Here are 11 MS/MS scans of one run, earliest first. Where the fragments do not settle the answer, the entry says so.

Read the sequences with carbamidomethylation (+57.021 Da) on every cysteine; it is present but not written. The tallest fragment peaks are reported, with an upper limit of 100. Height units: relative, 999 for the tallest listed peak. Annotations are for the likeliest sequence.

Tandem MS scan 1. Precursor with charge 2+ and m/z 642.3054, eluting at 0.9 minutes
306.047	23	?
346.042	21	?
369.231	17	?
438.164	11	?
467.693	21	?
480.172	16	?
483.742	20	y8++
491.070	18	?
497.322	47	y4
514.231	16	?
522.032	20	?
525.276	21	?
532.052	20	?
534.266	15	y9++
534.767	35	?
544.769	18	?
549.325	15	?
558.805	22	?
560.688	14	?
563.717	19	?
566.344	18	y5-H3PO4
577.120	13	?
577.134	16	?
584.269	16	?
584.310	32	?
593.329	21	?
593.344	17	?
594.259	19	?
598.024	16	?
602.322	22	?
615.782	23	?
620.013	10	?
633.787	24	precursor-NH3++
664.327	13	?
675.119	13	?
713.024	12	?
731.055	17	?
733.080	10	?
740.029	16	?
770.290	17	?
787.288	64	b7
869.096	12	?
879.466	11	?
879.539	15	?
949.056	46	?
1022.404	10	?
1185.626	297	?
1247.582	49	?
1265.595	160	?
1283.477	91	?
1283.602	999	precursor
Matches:
- ESTSSKS(+79.97)PPRK 0.85
- anything else 0.15

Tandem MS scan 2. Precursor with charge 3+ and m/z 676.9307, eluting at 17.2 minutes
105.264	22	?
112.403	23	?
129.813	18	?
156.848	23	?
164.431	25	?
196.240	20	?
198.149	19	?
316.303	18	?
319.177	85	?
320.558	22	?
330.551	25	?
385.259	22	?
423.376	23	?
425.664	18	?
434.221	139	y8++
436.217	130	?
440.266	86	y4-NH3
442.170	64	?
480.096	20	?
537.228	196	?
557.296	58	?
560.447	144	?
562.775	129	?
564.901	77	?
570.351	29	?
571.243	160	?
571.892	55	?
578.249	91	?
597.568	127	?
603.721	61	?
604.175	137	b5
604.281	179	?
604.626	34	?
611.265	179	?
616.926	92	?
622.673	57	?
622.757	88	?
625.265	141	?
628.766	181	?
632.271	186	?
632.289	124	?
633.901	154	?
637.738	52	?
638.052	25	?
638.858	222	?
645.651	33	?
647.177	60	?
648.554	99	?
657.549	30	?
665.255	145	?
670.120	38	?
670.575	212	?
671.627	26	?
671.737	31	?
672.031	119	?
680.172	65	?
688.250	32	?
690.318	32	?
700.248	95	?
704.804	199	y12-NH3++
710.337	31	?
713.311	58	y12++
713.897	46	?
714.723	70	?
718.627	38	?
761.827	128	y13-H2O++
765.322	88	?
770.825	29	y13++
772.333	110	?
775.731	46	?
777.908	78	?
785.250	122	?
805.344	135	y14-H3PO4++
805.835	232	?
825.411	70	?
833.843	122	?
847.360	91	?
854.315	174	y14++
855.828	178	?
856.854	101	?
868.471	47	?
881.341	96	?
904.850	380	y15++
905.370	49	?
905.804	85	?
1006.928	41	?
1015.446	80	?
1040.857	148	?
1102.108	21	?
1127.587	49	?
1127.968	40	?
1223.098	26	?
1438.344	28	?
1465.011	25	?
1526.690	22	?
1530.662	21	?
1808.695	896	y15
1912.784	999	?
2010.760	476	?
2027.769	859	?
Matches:
- GYTS(+79.97)DSEVY(+79.97)TDHGRPGK 0.80
- anything else 0.20

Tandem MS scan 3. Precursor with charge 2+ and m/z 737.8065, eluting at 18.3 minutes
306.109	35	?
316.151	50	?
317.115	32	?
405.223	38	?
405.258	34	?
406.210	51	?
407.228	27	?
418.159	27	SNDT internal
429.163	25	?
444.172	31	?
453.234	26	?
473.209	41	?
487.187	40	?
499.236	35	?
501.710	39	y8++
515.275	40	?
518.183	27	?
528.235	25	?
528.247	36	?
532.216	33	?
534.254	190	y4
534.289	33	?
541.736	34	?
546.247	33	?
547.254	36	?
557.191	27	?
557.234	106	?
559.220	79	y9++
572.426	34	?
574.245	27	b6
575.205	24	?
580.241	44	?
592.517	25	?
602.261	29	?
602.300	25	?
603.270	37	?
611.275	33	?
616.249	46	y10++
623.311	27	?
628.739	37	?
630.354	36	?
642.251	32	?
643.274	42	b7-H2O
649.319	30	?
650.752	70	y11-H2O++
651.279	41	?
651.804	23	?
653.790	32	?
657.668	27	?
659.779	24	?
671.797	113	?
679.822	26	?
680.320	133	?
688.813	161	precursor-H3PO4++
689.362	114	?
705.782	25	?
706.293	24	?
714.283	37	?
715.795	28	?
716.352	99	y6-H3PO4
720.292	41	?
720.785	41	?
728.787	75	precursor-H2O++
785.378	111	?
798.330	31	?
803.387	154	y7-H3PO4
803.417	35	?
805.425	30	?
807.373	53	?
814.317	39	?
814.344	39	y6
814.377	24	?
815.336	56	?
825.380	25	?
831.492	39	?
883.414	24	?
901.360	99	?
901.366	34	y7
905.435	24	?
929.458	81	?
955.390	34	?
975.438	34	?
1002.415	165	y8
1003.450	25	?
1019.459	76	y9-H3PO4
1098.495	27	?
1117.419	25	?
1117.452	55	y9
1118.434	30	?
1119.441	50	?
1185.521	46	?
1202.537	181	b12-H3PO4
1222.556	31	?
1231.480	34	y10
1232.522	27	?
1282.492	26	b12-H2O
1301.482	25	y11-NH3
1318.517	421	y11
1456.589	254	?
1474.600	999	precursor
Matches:
- GVSNDTSS(+79.97)LETER 0.90
- GVSNDTS(+79.97)SLETER 0.05
These differ only in where the modification sits.

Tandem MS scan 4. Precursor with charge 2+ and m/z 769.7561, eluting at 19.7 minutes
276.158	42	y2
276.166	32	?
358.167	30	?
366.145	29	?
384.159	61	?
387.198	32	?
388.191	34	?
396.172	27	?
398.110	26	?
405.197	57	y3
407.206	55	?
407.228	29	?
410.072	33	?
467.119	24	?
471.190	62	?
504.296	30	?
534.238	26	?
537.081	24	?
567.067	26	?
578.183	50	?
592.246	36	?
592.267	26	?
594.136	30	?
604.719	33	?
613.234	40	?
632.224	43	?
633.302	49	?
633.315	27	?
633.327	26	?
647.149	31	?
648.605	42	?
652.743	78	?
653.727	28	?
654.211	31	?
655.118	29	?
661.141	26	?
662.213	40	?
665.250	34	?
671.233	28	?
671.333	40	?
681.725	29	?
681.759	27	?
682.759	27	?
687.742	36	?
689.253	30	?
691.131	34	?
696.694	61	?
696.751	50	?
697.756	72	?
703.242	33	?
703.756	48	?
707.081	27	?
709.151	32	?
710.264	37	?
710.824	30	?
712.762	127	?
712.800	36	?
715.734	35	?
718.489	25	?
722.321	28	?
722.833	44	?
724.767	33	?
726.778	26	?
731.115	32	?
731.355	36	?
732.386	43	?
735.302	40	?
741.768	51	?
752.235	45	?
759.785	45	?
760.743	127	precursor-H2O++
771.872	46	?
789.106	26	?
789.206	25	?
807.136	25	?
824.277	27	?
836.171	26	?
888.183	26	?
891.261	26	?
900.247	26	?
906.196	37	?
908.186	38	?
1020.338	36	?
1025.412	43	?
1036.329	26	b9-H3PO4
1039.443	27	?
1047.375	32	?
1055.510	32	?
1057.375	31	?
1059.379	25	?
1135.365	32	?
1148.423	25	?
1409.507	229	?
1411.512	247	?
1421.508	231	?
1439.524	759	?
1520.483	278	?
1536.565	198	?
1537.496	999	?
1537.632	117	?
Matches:
- GSCDS(+79.97)LCNCEEK 0.60
- anything else 0.40

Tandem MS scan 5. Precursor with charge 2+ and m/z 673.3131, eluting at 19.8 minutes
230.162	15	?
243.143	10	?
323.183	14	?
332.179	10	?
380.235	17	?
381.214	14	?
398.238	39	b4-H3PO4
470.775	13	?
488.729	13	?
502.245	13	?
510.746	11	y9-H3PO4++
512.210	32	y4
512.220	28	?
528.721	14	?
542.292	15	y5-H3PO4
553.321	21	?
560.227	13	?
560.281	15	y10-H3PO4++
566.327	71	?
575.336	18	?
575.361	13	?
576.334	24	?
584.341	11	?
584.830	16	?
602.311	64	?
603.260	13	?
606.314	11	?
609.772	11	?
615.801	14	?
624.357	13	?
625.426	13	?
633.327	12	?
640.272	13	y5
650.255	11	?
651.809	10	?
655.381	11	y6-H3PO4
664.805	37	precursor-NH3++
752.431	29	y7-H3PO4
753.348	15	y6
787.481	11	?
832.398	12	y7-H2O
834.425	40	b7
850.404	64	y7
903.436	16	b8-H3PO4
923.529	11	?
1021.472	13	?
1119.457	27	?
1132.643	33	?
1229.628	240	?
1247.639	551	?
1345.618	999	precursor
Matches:
- KVTS(+79.97)PLQS(+79.97)PTK 0.60
- KVT(+79.97)SPLQS(+79.97)PTK 0.15
- KVTS(+79.97)PLQSPT(+79.97)K 0.10
- anything else 0.15
These differ only in where the modification sits.

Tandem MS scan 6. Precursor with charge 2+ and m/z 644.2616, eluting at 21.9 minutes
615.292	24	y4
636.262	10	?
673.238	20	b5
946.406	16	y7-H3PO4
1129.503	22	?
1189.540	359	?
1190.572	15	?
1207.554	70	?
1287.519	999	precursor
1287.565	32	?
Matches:
- SRS(+79.97)FDYNYR 0.60
- S(+79.97)RSFDYNYR 0.30
These differ only in where the modification sits.

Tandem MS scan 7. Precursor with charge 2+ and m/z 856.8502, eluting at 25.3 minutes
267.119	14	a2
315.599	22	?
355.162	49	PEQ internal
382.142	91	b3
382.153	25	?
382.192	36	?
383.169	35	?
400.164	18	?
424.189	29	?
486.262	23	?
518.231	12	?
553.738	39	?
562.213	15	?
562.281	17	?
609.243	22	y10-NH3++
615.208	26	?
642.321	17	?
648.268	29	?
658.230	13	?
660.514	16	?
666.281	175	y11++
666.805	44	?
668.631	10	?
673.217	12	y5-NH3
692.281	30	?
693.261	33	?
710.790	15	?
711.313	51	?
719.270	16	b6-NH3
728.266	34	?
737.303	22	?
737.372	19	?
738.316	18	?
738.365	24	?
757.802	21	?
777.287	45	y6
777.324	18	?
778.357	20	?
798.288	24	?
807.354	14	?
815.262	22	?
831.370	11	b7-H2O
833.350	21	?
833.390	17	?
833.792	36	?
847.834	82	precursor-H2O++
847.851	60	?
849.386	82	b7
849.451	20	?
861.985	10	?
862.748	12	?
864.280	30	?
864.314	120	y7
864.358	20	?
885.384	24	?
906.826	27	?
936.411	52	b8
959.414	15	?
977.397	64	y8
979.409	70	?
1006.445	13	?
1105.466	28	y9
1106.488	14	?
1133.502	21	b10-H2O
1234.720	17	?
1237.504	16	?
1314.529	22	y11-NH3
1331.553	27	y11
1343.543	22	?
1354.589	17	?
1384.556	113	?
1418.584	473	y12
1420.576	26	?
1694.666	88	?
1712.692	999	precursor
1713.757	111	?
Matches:
- YMSPEQISSQDY(+79.97)GK 0.90

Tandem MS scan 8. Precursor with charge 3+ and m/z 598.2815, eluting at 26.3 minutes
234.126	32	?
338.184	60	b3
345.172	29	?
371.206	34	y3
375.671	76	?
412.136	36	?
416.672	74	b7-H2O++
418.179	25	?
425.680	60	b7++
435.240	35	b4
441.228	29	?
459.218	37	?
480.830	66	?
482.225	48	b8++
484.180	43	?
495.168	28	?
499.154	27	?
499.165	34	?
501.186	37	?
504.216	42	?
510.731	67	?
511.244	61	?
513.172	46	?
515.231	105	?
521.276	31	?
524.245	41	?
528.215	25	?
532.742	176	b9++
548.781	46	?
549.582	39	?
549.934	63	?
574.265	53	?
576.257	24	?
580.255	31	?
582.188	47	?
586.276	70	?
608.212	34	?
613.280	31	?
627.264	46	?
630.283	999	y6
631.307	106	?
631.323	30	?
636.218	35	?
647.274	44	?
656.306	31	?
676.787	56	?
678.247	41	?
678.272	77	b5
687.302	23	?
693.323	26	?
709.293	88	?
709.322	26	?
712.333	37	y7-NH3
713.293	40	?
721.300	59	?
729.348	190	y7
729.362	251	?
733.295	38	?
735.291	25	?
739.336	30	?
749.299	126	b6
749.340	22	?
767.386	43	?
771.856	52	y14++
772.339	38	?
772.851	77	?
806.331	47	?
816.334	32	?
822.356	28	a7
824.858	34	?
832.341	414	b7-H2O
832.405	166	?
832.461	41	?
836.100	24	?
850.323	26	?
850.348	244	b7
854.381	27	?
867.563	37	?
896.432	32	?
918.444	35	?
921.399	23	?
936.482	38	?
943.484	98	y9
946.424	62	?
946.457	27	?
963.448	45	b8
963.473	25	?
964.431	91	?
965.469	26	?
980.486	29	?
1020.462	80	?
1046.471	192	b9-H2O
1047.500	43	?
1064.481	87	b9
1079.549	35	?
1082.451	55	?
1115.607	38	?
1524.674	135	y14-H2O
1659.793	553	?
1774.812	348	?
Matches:
- HLSPY(+79.97)ATLTVGDSSHK 0.99

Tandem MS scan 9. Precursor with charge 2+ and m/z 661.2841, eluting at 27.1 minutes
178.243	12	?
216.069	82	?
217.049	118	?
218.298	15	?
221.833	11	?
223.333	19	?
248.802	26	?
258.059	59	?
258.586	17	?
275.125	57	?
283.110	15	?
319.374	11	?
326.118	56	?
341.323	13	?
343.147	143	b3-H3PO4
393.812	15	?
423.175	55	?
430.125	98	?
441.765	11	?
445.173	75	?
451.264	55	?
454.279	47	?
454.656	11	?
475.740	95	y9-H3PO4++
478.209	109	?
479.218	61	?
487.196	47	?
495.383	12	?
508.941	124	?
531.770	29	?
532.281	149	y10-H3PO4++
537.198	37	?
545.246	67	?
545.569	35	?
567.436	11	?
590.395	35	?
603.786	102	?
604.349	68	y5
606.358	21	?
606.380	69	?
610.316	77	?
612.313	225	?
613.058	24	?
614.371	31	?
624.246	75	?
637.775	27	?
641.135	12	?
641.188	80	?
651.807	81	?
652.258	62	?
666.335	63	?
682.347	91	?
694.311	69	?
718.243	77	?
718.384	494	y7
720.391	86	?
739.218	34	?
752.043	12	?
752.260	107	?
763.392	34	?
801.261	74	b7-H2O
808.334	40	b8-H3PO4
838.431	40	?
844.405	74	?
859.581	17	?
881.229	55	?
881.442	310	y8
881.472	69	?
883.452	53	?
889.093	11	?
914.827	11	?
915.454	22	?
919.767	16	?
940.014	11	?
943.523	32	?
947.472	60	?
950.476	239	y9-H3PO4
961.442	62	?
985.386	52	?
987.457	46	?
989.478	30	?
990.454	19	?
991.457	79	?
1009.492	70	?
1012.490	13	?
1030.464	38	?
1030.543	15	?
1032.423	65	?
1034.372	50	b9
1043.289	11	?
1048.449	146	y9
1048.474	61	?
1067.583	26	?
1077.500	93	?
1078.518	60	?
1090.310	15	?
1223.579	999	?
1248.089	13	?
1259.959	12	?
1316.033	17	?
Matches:
- CLS(+79.97)YGGTSQLR 0.99

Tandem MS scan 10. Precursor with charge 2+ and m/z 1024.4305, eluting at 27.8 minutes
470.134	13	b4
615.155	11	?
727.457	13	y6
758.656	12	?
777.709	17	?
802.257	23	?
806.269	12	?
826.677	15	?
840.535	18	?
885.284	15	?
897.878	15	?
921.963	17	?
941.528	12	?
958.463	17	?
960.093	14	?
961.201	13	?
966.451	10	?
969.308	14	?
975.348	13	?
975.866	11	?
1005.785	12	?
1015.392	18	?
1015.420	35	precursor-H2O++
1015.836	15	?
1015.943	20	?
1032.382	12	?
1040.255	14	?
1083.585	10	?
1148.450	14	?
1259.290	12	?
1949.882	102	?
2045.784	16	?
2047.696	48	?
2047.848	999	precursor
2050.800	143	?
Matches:
- S(+79.97)SSQSGSGPSS(+79.97)PDSVLRPR 0.15
- SS(+79.97)SQSGSGPSS(+79.97)PDSVLRPR 0.10
- SSS(+79.97)QSGSGPSS(+79.97)PDSVLRPR 0.05
- anything else 0.70
These differ only in where the modification sits.

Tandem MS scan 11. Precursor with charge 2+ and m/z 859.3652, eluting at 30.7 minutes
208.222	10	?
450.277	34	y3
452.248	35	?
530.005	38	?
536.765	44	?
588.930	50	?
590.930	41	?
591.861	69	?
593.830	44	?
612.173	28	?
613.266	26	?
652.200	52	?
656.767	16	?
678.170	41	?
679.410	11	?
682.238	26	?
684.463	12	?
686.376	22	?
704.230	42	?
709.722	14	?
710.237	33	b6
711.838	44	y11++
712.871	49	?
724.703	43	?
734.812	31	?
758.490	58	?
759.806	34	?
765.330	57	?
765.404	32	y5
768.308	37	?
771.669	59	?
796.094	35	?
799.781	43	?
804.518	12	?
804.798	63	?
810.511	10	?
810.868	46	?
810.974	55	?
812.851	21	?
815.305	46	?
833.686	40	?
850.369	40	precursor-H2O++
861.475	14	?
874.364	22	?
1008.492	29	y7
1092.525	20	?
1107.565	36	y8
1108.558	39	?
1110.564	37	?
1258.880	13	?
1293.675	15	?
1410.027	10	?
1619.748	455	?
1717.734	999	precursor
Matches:
- S(+79.97)QEADVQDWEFRK 0.90

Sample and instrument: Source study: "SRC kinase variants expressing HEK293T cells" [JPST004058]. The sample analysed here came from Homo sapiens. Sample conditions: strain: HEK293T; material: cell lysate; extract: TiO2 phosphopeptide enrichment. Protease used: trypsin.